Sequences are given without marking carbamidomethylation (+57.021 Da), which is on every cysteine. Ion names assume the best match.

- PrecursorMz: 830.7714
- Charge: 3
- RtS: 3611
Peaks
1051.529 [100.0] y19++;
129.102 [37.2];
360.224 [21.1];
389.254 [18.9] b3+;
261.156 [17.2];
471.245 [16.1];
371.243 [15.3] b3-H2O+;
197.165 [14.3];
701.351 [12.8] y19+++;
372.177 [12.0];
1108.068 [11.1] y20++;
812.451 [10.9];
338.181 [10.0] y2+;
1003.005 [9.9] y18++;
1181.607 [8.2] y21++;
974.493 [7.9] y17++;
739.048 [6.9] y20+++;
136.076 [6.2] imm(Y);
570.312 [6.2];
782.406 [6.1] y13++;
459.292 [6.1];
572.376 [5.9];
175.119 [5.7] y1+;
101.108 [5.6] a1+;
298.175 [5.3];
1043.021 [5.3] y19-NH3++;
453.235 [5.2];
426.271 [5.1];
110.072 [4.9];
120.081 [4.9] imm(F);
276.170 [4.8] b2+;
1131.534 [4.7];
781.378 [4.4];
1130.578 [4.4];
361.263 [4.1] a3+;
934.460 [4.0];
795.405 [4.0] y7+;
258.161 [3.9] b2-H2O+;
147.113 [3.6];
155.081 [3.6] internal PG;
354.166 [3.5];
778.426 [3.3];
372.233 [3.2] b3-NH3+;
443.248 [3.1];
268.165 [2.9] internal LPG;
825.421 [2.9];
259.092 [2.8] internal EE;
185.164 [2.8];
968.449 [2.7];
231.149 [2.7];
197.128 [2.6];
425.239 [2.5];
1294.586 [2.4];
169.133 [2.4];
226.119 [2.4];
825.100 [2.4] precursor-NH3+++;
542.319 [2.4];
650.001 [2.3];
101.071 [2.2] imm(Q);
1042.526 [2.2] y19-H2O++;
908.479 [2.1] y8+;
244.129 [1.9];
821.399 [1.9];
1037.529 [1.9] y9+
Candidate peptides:
- KFLPGPGTEERLQELGGTLEYR [99%]
Elemental formula: C111H176N30O35
Calculated monoisotopic mass: 2489.2914 Da
Share of listed intensity explained: 54%
Backbone bonds with an ion: 11 of 21
Protein match: Thiamine-triphosphatase (THTPA, Q9BU02)
Residues: 11-32
Species: Homo sapiens
Stretches of unproven order: P6-E9, E10-Q13, G16-E20

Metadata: The sample derives from Homo sapiens. Conditions of this sample: material: ejaculated spermatozoa. Proteolysis: trypsin. Fragmented using HCD.